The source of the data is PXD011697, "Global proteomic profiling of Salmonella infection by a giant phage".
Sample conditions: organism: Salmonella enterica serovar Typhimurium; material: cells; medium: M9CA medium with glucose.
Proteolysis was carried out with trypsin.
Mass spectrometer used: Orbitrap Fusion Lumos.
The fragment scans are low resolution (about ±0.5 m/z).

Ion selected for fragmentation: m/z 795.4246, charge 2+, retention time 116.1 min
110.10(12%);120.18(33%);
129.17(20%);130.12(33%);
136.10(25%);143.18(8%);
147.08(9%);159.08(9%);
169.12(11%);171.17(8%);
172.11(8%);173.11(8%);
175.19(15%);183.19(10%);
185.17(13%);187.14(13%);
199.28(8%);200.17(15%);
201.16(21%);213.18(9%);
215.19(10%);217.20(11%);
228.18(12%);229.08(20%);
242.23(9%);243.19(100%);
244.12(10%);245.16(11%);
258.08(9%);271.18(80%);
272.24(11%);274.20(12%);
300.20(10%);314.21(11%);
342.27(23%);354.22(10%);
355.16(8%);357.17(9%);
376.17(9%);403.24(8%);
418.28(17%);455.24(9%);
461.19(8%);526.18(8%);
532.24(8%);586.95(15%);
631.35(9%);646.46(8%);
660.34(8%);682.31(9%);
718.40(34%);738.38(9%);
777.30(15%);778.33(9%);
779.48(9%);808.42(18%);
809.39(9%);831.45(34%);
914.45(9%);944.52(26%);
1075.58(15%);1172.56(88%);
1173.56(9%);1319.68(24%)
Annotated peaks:
- 120.18: imm(F)
- 175.19: y1+
- 243.19: a2+
- 271.18: b2+
- 274.20: y2+
- 403.24: y3+
- 418.28: b3+
- 532.24: y4+
- 586.95: y10++
- 631.35: y5+
- 660.34: y11++
- 718.40: y6+
- 831.45: y7+
- 944.52: y8+
- 1075.58: y9+
- 1172.56: y10+
- 1173.56: y10+ M+1
- 1319.68: y11+
Sequences that fit:
1. [Delta:H(2)C(2)]-IMFPMIISVEEVR (85%)
Share of listed intensity explained: 50%
Backbone bonds with an ion: 11 of 12
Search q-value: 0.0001
Precursor neutral mass: 1588.835 Da
Order taken from the database: I1-M2